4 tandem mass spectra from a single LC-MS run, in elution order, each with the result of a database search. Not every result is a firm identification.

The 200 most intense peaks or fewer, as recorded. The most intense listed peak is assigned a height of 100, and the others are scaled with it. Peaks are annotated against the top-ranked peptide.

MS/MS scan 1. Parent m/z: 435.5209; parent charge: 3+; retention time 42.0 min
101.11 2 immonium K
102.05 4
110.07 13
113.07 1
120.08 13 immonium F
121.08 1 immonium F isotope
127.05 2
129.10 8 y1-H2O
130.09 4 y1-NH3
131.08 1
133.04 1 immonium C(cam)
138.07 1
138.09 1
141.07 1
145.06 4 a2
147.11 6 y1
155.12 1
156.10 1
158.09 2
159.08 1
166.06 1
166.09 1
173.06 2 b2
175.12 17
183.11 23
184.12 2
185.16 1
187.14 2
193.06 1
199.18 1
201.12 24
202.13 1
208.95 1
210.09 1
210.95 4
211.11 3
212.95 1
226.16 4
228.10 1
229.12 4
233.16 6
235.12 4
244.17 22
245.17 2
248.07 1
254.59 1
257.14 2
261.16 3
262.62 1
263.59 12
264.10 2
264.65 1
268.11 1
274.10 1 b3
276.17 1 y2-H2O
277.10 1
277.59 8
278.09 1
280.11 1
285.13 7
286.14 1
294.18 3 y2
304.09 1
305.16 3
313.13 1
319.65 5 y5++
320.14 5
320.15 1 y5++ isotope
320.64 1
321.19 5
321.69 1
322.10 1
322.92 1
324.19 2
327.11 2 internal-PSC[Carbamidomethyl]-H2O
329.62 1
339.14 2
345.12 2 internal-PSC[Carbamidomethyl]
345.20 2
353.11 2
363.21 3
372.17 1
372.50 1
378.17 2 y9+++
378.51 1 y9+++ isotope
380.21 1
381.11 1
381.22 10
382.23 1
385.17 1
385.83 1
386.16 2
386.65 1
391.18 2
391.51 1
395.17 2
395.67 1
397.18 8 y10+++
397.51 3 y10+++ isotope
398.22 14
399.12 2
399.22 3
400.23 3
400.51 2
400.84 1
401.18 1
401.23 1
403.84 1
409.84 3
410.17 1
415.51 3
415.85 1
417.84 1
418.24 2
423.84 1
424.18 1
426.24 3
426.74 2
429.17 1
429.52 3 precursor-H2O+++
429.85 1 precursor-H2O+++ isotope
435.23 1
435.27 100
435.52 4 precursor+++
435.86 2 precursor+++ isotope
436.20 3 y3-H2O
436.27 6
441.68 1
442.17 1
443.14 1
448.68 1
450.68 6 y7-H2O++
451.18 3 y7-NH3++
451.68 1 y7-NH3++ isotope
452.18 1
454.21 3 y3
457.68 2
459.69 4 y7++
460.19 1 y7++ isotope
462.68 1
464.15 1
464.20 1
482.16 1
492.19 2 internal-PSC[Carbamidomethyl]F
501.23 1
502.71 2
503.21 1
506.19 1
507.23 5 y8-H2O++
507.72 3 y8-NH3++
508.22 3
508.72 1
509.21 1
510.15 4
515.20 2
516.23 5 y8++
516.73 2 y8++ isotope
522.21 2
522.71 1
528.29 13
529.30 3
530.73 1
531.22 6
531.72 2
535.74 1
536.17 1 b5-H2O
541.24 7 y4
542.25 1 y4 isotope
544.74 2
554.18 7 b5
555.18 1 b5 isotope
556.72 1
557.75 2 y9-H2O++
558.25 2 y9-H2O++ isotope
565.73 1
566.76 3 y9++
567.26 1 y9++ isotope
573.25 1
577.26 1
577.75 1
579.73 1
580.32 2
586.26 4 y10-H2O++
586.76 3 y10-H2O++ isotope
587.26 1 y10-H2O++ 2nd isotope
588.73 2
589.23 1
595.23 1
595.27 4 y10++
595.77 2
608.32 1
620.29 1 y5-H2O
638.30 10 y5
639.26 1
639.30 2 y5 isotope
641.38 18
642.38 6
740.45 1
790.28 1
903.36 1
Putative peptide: DGTIEIPSC[Carbamidomethyl]FK, carrying a calcium ion in place of two protons (+37.947 Da) at an undetermined site (90%)

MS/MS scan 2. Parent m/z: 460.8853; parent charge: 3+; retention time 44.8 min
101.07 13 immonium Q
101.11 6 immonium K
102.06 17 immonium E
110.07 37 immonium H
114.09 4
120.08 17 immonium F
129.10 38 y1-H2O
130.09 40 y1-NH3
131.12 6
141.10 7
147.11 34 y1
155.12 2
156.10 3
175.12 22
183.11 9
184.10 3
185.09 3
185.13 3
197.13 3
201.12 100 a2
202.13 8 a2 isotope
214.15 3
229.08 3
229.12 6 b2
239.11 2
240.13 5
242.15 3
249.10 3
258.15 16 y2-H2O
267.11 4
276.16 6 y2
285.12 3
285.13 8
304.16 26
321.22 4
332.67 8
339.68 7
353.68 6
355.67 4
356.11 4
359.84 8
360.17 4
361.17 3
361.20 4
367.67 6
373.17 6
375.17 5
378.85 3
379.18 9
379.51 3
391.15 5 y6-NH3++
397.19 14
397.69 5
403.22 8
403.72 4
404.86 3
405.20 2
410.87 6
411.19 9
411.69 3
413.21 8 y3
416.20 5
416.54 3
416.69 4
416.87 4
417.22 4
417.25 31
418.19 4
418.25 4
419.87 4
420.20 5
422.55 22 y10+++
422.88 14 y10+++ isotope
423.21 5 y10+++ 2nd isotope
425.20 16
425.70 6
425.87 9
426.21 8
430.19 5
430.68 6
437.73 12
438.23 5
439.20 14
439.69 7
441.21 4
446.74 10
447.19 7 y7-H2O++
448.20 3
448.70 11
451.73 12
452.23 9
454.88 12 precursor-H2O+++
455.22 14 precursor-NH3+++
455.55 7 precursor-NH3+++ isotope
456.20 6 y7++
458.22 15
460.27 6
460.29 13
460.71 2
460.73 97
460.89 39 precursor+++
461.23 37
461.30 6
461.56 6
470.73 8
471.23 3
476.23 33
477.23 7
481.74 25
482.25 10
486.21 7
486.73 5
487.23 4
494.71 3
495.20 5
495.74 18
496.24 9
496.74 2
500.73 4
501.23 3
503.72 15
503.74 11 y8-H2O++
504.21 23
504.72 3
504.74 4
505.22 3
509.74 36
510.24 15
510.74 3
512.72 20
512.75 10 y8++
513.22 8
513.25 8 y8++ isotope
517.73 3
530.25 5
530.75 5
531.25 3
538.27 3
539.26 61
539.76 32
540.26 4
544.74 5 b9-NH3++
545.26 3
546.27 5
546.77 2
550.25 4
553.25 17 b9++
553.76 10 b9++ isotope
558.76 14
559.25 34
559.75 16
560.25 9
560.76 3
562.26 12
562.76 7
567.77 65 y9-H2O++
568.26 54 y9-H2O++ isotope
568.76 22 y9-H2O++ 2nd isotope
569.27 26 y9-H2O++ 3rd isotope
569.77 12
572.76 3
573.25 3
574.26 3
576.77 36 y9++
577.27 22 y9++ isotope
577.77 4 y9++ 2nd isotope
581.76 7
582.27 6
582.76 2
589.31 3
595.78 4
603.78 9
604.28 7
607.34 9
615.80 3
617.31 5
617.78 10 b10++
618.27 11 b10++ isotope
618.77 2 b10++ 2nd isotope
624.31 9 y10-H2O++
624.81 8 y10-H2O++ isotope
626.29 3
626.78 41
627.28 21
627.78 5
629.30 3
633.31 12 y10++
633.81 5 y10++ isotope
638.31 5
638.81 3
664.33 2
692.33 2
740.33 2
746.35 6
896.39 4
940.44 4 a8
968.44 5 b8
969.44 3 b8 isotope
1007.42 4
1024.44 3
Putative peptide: DLQILAEFHEK with a calcium ion in place of two protons (+37.947 Da) (unlocalised) (90%)

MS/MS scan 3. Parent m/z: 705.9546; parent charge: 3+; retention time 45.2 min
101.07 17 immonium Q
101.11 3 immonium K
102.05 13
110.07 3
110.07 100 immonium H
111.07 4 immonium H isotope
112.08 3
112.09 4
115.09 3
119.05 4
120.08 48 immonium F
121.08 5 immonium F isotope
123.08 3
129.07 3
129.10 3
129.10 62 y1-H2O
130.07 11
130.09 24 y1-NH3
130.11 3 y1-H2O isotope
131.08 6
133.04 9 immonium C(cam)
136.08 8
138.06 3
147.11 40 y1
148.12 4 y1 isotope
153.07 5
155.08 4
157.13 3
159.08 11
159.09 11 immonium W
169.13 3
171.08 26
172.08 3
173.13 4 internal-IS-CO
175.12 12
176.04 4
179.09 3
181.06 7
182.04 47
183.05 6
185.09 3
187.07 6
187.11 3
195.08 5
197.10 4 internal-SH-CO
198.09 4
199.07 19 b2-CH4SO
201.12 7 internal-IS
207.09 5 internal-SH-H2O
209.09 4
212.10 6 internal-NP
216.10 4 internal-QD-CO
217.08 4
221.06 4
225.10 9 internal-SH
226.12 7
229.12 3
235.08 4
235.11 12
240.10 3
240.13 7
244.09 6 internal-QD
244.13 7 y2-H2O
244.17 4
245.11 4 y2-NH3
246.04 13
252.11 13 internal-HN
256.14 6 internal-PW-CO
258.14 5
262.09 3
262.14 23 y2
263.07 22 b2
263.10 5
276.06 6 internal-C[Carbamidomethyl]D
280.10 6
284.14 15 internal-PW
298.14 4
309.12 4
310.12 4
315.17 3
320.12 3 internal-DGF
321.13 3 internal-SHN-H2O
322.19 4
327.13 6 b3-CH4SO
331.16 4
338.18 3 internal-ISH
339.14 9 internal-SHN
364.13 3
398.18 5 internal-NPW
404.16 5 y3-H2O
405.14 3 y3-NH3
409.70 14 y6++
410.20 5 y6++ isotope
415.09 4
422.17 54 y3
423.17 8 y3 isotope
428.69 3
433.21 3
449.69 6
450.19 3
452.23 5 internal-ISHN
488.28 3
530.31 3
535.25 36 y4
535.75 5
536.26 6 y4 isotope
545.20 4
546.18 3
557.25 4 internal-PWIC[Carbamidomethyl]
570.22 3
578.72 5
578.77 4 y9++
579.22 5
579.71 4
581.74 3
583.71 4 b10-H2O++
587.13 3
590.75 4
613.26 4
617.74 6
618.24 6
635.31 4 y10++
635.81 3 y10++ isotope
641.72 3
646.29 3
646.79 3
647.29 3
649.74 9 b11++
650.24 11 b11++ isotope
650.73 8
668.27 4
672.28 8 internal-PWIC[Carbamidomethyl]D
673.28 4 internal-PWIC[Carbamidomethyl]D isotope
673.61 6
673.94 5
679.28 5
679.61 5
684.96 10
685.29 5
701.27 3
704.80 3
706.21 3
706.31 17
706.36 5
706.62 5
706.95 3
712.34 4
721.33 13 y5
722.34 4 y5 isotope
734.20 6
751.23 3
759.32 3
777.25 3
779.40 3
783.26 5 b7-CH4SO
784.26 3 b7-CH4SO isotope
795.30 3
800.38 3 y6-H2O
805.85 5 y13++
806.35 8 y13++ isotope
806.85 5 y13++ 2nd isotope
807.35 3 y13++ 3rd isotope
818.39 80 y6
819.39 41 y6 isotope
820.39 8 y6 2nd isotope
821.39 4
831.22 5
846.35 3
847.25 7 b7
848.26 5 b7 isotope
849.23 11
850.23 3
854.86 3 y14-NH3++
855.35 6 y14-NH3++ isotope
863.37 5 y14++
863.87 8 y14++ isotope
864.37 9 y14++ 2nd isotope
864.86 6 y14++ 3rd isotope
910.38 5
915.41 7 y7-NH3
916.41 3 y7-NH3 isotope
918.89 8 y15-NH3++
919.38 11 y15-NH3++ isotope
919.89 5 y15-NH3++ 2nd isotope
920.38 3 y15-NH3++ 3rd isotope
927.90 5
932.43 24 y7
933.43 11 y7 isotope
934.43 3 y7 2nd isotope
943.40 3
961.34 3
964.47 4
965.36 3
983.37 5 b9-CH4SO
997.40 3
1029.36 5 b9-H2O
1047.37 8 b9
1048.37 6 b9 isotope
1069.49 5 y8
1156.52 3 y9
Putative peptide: DM[Oxidation]QDGFDISHNPWIC[Carbamidomethyl]DK, carrying a sodium ion in place of a proton (+21.982 Da) at an undetermined site (90%)

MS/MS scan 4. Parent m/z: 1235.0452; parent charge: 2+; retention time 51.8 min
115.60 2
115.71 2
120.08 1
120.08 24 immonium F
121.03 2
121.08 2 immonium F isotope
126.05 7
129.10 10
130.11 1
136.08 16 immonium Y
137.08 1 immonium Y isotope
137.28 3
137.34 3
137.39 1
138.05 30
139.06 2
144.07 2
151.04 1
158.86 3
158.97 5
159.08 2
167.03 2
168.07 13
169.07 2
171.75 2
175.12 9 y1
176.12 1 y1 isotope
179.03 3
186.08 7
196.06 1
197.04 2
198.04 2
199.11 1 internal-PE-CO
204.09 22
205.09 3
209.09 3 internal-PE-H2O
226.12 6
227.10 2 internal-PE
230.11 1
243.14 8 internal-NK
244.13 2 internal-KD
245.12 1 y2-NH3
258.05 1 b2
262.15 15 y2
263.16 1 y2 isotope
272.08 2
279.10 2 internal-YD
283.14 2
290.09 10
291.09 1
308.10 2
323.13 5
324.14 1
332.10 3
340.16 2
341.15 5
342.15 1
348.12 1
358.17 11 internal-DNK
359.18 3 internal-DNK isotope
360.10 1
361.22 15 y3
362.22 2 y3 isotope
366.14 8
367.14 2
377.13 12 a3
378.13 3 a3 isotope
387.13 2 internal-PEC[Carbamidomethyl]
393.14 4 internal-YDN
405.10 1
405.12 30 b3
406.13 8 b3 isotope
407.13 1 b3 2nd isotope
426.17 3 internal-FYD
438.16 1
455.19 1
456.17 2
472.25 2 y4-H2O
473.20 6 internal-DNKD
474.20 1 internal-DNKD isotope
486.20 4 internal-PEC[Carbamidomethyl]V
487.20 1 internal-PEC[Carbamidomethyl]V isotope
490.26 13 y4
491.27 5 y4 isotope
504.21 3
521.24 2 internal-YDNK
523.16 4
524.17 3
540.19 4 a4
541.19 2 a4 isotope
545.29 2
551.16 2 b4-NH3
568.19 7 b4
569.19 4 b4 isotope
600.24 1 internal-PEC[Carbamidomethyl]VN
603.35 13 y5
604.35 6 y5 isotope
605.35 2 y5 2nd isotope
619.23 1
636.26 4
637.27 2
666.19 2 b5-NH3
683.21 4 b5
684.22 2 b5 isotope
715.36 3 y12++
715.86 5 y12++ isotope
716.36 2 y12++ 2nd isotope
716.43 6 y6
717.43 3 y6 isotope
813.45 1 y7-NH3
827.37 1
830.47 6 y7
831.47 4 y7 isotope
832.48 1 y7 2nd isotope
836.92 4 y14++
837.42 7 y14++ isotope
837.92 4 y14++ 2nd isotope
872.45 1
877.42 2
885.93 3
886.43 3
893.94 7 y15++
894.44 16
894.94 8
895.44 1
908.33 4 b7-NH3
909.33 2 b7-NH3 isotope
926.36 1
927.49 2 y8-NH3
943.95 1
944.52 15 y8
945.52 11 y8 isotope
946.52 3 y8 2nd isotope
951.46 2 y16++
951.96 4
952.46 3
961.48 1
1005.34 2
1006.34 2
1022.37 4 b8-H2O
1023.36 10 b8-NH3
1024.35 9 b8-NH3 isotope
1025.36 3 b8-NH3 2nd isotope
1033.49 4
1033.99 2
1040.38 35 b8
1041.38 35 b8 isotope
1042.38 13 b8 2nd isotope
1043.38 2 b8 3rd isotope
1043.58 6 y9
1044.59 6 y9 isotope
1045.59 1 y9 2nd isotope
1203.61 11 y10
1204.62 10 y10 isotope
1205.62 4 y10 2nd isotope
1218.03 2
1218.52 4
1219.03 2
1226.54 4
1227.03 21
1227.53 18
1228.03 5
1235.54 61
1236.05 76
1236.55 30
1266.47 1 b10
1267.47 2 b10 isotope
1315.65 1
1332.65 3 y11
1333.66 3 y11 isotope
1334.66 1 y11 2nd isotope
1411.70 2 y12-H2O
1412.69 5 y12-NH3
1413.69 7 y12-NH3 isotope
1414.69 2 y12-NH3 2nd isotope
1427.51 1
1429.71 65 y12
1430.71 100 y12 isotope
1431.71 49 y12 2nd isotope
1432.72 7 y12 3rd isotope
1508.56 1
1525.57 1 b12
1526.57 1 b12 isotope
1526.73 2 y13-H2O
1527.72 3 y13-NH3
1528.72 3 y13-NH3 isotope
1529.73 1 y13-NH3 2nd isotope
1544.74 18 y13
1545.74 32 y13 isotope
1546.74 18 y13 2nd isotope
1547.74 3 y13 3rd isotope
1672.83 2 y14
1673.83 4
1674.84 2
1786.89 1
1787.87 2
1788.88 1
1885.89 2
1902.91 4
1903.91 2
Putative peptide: C[Carbamidomethyl]N[Ammonia-loss]FYDNKDPEC[Carbamidomethyl]VNNLLEVSR (75%) / none of these (25%)

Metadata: Sample organism: Mus musculus. Proteins from plasma digested with trypsin, peptides fractionated offline (Dionex Ultimate 3000), separated by Easy-nLC 1200 and measured on Orbitrap Exploris 480 or Q Exactive HF; DDA library runs, DIA for samples. The sample: material: blood plasma. The peptides result from digestion with trypsin. Fragmentation method: HCD.